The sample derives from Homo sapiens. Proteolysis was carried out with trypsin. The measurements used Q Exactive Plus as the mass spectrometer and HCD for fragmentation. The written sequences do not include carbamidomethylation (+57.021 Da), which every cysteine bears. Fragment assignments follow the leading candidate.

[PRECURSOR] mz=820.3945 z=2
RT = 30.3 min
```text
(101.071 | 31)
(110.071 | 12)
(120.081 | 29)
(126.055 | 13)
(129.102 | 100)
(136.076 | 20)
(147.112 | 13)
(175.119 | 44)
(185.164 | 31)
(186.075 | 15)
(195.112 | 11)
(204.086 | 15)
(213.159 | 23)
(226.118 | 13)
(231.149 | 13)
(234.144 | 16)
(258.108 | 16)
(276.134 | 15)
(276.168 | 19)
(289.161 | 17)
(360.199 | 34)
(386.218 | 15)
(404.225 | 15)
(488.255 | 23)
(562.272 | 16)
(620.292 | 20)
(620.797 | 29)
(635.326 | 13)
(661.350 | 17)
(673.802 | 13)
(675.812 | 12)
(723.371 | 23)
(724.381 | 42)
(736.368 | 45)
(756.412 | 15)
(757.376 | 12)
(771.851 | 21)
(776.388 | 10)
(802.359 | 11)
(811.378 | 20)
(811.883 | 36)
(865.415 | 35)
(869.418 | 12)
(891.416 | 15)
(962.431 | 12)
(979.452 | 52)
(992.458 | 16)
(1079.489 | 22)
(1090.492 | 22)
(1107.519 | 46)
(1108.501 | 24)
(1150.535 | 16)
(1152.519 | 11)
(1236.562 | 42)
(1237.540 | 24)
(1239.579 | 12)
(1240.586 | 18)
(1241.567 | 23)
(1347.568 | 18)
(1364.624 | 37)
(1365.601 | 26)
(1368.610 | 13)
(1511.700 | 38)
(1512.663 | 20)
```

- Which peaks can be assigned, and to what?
    175.12 y1 +R
  289.16 y2 +N
  360.20 y3 +A
  488.26 y4 +Q
  635.33 y5 +F
  736.37 y6 +T
  865.42 y7 +E
  979.45 y8 +N
  1107.52 y9 +Q
  1236.56 y10 +E
  1364.62 y11 +Q
  1511.70 y12 +F
  276.17 b2 +KF
  404.23 b3 +Q
  1152.52 b9
  962.43 y8-NH3
  1090.49 y9-NH3
  1347.57 y11-NH3
  673.80 y11-H2O^2+
  386.22 b3-H2O
  757.38 b6-H2O
  811.38 p-H2O^2+
  811.88 p-NH3^2+
  258.11 QE internal
  276.13 FQ internal
  101.07 imm. Q
  120.08 imm. F

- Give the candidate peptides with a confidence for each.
  KFQEQNETFQANR
How sure: near certain, 99%

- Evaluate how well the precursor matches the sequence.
  Since the calculated m/z is 820.3948, the error works out to -0.4 ppm.

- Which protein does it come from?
  Golgin subfamily A member 1 (GOLGA1, Q92805), residues 105 to 117.